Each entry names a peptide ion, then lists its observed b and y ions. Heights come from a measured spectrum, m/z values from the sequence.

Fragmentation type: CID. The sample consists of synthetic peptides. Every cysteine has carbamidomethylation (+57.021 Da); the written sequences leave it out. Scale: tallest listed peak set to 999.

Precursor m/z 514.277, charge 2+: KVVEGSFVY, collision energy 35
182.0812|330 (y1)
281.1496|60 (y2)
327.2391|80 (b3)
374.2054|10 (b7++)
423.7396|170 (b8++)
428.2180|30 (y3)
456.2816|60 (b4)
572.2715|40 (y5)
600.3351|50 (b6)
701.3141|80 (y6)
747.4036|160 (b7)
800.3825|20 (y7)
846.4720|999 (b8)

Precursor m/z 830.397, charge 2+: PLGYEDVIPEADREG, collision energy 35
268.1656|10 (b3)
361.1830|40 (y3)
431.2289|30 (b4)
476.2100|30 (y4)
547.2471|60 (y5)
560.2715|90 (b5)
675.2985|130 (b6)
676.2897|70 (y6)
728.3594|60 (b13++)
773.3424|999 (y7)
774.3668|549 (b7)
781.8703|20 (y14++)
792.8807|70 (b14++)
886.4265|230 (y8)
887.4509|420 (b8)
985.4949|90 (y9)
1100.5219|100 (y10)
1113.5463|20 (b10)
1184.5834|10 (b11)
1229.5645|70 (y11)
1299.6104|20 (b12)
1392.6278|10 (y12)
1449.6492|70 (y13)

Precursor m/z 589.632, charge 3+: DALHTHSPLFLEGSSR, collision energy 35
175.1190|10 (y1)
187.0713|20 (b2)
262.1510|30 (y2)
300.1554|20 (b3)
324.6692|70 (y6++)
338.1641|20 (b6++)
349.1830|70 (y3)
381.6801|100 (b7++)
398.2034|70 (y7++)
406.2045|849 (y4)
430.2065|70 (b8++)
437.2143|50 (b4)
454.7455|10 (y8++)
486.7485|749 (b9++)
503.2718|270 (y9++)
535.2471|999 (y5)
538.2620|60 (b5)
546.7878|360 (y10++)
560.2827|709 (b10++)
615.3173|30 (y11++)
616.8248|549 (b11++)
648.3311|699 (y6)
665.8411|60 (y12++)
675.3209|100 (b6)
681.3461|969 (b12++)
709.8568|140 (b13++)
734.3706|190 (y13++)
753.3728|40 (b14++)
762.3529|270 (b7)
790.9126|40 (y14++)
795.3995|509 (y7)
796.8888|50 (b15++)
908.4836|50 (y8)
972.4897|150 (b9)
1005.5364|60 (y9)
1092.5684|20 (y10)
1119.5582|100 (b10)
1232.6422|10 (b11)

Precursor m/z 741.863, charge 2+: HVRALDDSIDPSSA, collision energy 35
361.1718|330 (y4)
393.2357|10 (b3)
476.1987|90 (y5)
504.2671|10 (b9++)
561.7805|180 (b10++)
577.3569|30 (b5)
610.3069|60 (b11++)
653.8229|140 (b12++)
676.3148|60 (y7)
692.3839|100 (b6)
697.3389|170 (b13++)
791.3417|30 (y8)
807.4108|130 (b7)
894.4428|10 (b8)
906.3687|10 (y9)
1007.5269|220 (b9)
1090.4899|10 (y11)
1122.5538|999 (b10)
1246.5909|40 (y12)

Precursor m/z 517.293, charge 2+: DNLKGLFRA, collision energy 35
230.0771|220 (b2)
246.1561|20 (y2)
343.1612|60 (b3)
346.2161|60 (y6++)
393.2245|90 (y3)
394.7187|20 (b7++)
402.7581|70 (y7++)
459.7796|440 (y8++)
471.2562|10 (b4)
472.7693|80 (b8++)
506.3085|70 (y4)
528.2776|20 (b5)
563.3300|999 (y5)
641.3617|30 (b6)
691.4250|360 (y6)
788.4301|40 (b7)
804.5090|50 (y7)

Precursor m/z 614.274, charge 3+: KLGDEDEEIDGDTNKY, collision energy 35
182.0812|40 (y1)
406.6747|30 (y7++)
424.2191|20 (y3)
458.6984|30 (b8++)
463.2167|30 (y8++)
515.2404|100 (b9++)
525.2667|30 (y4)
543.2773|10 (b5)
572.7538|210 (b10++)
592.2593|10 (y10++)
601.2646|20 (b11++)
640.2937|30 (y5)
658.3043|50 (b6)
697.3151|90 (y6)
709.3019|40 (b13++)
766.3234|30 (b14++)
787.3469|10 (b7)
812.3421|120 (y7)
830.3708|999 (b15++)
856.8603|30 (y15++)
916.3894|80 (b8)
1029.4735|30 (b9)

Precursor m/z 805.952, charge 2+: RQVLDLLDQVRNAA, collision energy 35
497.3195|53 (b4)
530.3045|53 (y5)
541.3036|26 (b9++)
612.3464|868 (b5)
658.3631|894 (y6)
668.8884|184 (b11++)
725.4304|158 (b6)
727.9017|26 (y13++)
761.4285|237 (b13++)
773.3900|131 (y7)
838.5145|79 (b7)
886.4741|26 (y8)
953.5414|999 (b8)
999.5582|946 (y9)
1081.6000|53 (b9)
1114.5851|79 (y10)
1180.6685|53 (b10)
1326.7375|26 (y12)
1454.7961|53 (y13)